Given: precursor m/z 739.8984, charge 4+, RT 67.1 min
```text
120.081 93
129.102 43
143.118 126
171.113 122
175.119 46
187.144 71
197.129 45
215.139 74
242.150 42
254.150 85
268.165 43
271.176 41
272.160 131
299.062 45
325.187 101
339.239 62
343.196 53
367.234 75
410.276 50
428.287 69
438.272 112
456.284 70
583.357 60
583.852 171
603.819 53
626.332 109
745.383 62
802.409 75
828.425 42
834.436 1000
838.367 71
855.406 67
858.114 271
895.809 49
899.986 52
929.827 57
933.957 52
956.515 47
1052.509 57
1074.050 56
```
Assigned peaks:
ion	m/z
Imm-F	120.081
a2+	143.118
b2+	171.113
int LT-CO	187.144
int LT-H2O	197.129
int LT	215.139
b3-H2O+	254.150
int PGL	268.165
b3+	272.160
b4-H2O+	367.234
a5+	428.287
b5-H2O+	438.272
b5+	456.284
y9++	603.819
y19+++	745.383
y6+	802.409
y22+++	834.436
y23+++	858.114
y24+++	895.809
y18++	1074.050
Likeliest peptide: GLTLAPGLSPARPLFGSDFEKEKQQRN [good, 90%]
PTMs: none
Elemental formula: C131H210N38O40
Theoretical neutral mass: 2955.5567 Da
Intensity explained: 68%
Protein match: Interferon regulatory factor 2-binding protein 1 (IRF2BP1, Q8IU81)
Position in protein: 178-204
Protein's organism: Homo sapiens
Precursor neutral mass: 2955.564 Da

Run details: The sample originates from Homo sapiens. The sample: strain: Jurkat; extract: K-GG peptide immunoprecipitation; method: SILAC triple labelling (light/medium/heavy), basic reversed-phase fractionation; fraction: basic reversed-phase fraction 8. Fragmented using HCD.